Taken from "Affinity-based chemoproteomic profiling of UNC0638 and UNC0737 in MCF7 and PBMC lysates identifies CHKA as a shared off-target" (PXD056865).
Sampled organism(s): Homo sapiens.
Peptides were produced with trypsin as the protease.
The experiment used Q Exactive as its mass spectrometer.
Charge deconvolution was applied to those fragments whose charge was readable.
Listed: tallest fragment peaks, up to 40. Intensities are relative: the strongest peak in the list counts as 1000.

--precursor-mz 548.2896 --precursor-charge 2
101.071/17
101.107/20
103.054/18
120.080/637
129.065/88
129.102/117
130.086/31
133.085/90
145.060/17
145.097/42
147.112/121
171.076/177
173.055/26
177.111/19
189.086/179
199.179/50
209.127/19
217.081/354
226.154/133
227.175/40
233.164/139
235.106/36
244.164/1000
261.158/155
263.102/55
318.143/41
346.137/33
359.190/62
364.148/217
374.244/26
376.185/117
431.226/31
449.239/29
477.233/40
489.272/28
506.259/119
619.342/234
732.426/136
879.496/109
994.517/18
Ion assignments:
y(2): 244.16
imm F: 120.08
b(2): 217.08
y(5): 619.34
b(3): 364.15
a(2): 189.09
internal-FL: 261.16
internal-FL-CO: 233.16
y(6): 732.43
y(2)-H2O: 226.15
y(1): 147.11
y(4): 506.26
y(1)-H2O: 129.10
internal-DFL: 376.19
y(7): 879.50
y(3): 359.19
internal-DF: 263.10
internal-LI-CO: 199.18
b(4): 477.23
internal-LI: 227.18
internal-DF-CO: 235.11
b(3)-H2O: 346.14
y(1)-NH3: 130.09
a(4): 449.24
internal-DFLI: 489.27
internal-FLI: 374.24
imm K: 101.11
y(8): 994.52
Interpretation: TDFLIFDPK
Match confidence: very high, 99%
Mods: none; Chemical formula: C53H78N10O15; Error: -0.2 ppm; Matched intensity: 88%; Bonds covered: 8 of 8; Species: Homo sapiens; Neutral mass: 1094.565 Da